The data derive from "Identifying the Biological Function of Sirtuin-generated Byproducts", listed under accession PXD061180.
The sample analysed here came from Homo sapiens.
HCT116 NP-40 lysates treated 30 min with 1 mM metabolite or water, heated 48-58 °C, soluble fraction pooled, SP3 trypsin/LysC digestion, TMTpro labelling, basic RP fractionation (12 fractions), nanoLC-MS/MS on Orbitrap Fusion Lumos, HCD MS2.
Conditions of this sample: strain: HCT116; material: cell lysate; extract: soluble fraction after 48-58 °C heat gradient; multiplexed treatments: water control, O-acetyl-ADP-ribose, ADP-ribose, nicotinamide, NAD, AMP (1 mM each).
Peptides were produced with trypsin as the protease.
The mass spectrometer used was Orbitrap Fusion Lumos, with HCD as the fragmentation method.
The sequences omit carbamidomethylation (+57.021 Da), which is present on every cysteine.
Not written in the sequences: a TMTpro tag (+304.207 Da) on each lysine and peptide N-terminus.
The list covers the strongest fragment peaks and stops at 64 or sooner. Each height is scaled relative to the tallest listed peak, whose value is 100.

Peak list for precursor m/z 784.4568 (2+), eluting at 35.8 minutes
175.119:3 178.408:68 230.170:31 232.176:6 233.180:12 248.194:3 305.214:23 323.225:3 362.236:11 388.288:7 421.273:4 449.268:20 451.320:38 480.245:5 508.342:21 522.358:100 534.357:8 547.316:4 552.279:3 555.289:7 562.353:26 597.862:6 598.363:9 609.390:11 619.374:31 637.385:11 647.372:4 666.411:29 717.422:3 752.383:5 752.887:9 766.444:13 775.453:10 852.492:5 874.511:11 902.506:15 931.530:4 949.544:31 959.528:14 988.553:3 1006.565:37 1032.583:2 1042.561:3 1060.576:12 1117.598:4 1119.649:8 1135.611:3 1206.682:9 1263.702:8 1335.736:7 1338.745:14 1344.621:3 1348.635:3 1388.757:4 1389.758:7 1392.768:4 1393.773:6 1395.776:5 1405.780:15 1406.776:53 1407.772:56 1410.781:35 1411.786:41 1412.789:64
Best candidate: GSLGPWGTGK [0.99]
Mods: only the fixed ones | Formula: C59[13C]14H116N14[15N]4O19 | Intensity explained: 38% | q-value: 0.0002 | Neutral mass: 1566.899 Da
Marked peaks:
175.119 3 n/a
178.408 68 n/a
230.170 31 n/a
232.176 6 n/a
233.180 12 n/a
248.194 3 n/a
305.214 23 intact tag
323.225 3 n/a
362.236 11 b1
388.288 7 n/a
421.273 4 a2
449.268 20 b2
451.320 38 y1
480.245 5 n/a
508.342 21 y2
522.358 100 n/a
534.357 8 a3
547.316 4 n/a
552.279 3 n/a
555.289 7 n/a
562.353 26 b3
597.862 6 n/a
598.363 9 n/a
609.390 11 y3
619.374 31 b4
637.385 11 n/a
647.372 4 n/a
666.411 29 y4
717.422 3 n/a
752.383 5 n/a
752.887 9 n/a
766.444 13 n/a
775.453 10 p-H2O(2+)
852.492 5 y5
874.511 11 a6
902.506 15 b6
931.530 4 y6-H2O
949.544 31 y6
959.528 14 b7
988.553 3 y7-H2O
1006.565 37 y7
1032.583 2 a8
1042.561 3 b8-H2O
1060.576 12 b8
1117.598 4 b9
1119.649 8 y8
1135.611 3 n/a
1206.682 9 y9
1263.702 8 n/a
1335.736 7 n/a
1338.745 14 n/a
1344.621 3 n/a
1348.635 3 n/a
1388.757 4 n/a
1389.758 7 n/a
1392.768 4 n/a
1393.773 6 n/a
1395.776 5 n/a
1405.780 15 n/a
1406.776 53 n/a
1407.772 56 n/a
1410.781 35 n/a
1411.786 41 n/a
1412.789 64 n/a